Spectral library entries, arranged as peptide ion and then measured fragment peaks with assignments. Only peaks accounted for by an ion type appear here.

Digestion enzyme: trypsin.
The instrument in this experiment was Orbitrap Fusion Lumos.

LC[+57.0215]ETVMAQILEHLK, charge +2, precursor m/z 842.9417
133.042	812 imm(C(cam))
147.112	619 y1
246.126	1922 a2
251.150	1127 internal HL
260.195	747 y2
274.121	6093 b2
290.080	1946 internal C[+57.0215]E
331.143	837 internal MAQ
373.117	2284 internal C[+57.0215]ET-H2O
380.191	1378 internal LEH
391.127	1798 internal C[+57.0215]ET
397.255	4018 y3
403.161	1527 b3
486.200	2480 b4-H2O
493.276	651 internal ILEH
504.212	1094 b4
508.286	575 y4-H2O
526.299	2578 y4
585.269	975 b5-H2O
639.382	2678 y5
752.463	2324 y6
786.408	676 y13++
863.497	1567 y7-NH3
880.519	2015 y7
951.561	6908 y8
1082.598	9999 y9
1181.668	3681 y10
1282.709	3977 y11
1411.757	3520 y12
Estimated confidence: secure

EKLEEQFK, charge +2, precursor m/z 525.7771
120.081	790 imm(F)
129.102	8847 y1-H2O
130.086	823 y1-NH3
147.113	1355 y1
240.134	5458 b2-H2O
243.133	650 internal LE
258.144	606 b2
294.181	2108 y2
353.218	1656 b3-H2O
371.229	1025 b3
372.177	508 internal LEE
387.150	664 internal EEQ
404.230	590 y3-H2O
405.215	917 y3-NH3
422.239	1113 y3
482.260	488 b4-H2O
533.272	944 y4-H2O
551.282	2353 y4
662.312	1267 y5-H2O
680.324	5317 y5
757.374	454 b6
793.408	9999 y6
904.477	622 y7-NH3
921.503	2076 y7
1050.546	1234 p
Estimated confidence: secure

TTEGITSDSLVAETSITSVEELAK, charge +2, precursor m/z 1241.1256
129.102	843 y1-H2O
147.112	1122 y1
185.092	1782 b2-H2O
203.101	1900 b2
218.149	1409 y2
272.159	1450 internal GIT
288.119	1466 internal TEG
314.136	845 b3-H2O
371.156	2673 b4-H2O
389.166	4148 b4
460.276	1481 y4
474.255	2649 a5
484.240	2064 b5-H2O
502.249	2127 b5
585.291	1080 b6-H2O
589.319	2783 y5
603.299	1772 b6
672.315	1081 b7-H2O
688.387	1205 y6
775.418	2477 y7
874.385	982 b9-H2O
876.471	5346 y8
1076.588	1860 y10
1177.628	3840 y11
1306.682	3745 y12
1377.717	9999 y13
1476.783	5629 y14
Estimated confidence: secure

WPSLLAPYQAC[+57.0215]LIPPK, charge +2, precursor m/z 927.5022
129.101	414 y1-H2O
159.091	1000 imm(W)
226.155	351 y2-H2O
244.165	2208 y2
256.143	432 a2
280.165	742 internal PSL-H2O
284.139	413 b2
298.176	1440 internal PSL
323.207	346 y3-H2O
341.218	9999 y3
371.170	1081 b3
389.181	1495 internal PYQ
411.259	1063 internal PSLL
454.301	559 y4
460.217	1034 internal APYQ
466.247	344 b4-H2O
482.299	984 internal PSLLA
569.344	408 a5
597.336	393 b5
620.246	884 internal PYQAC[+57.0215]
640.383	359 a6
668.377	1006 b6
733.331	2187 internal PYQAC[+57.0215]L
1186.623	3440 y10
1257.669	1269 y11
1370.755	448 y12
Estimated confidence: secure

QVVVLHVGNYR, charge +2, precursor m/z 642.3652
171.149	1214 internal VV-CO
175.119	657 y1
199.144	938 internal VV
200.139	492 a2
228.134	5405 b2
299.208	2204 a3
327.202	4016 b3
398.275	788 a4
426.270	1077 b4
728.360	245 y6-NH3
745.384	5639 y6
841.443	331 y7-NH3
858.467	9999 y7
940.510	244 y8-NH3
957.535	9491 y8
1056.603	3093 y9
Estimated confidence: probable